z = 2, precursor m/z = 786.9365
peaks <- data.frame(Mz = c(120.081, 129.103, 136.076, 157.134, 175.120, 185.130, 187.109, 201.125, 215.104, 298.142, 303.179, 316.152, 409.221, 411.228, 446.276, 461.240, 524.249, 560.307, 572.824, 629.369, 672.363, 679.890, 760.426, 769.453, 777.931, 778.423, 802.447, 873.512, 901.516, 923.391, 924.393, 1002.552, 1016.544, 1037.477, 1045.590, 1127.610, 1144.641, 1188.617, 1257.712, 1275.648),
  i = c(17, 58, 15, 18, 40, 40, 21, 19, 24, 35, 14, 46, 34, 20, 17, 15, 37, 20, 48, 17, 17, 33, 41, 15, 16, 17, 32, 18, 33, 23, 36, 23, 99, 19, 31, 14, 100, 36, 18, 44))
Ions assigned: 175.120 y1+, 446.276 y4+, 802.447 y7+, 901.516 y8+, 1016.544 y9+, 1144.641 y10+, 572.824 y10++, 629.369 y11++, 679.890 y12++, 215.104 b2+, 316.152 b3+, 672.363 b6+, 1127.610 b10+, 298.142 b3-H2O+, 411.228 b4-H2O+, 187.109 a2+, 777.931 precursor-H2O++, 778.423 precursor-NH3++, 201.125 internal VT
Match: DVTIKDVNLEGITR
P(correct): 99%
Mods: none
Mass error: +4.2 ppm
Bonds covered: 8 of 13
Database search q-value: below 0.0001
Source protein: Homoserine dehydrogenase (hom, Q6LWK7)
Protein positions: 236-249
Protein's organism: Methanococcus maripaludis
Order taken from the database: D1-V2, N8-E10, G11-T13
Looks chimeric with: LALSGEEITVVNAEK [z=2] - 185.130 b2+, 461.240 y4+, 560.307 y5+, 760.426 y7+, 873.512 y8+, 1002.552 y9+, 1188.617 y11+, 1275.648 y12+

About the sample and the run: Species in the dataset: Nitratidesulfovibrio vulgaris str. Hildenborough and Methanococcus maripaludis S2. Sample details: material: whole cells; medium: CCMA medium, anaerobic, 37 °C; time: stationary phase. Cleavage enzyme: trypsin. Instrument: Orbitrap Exploris 480; fragmentation: HCD.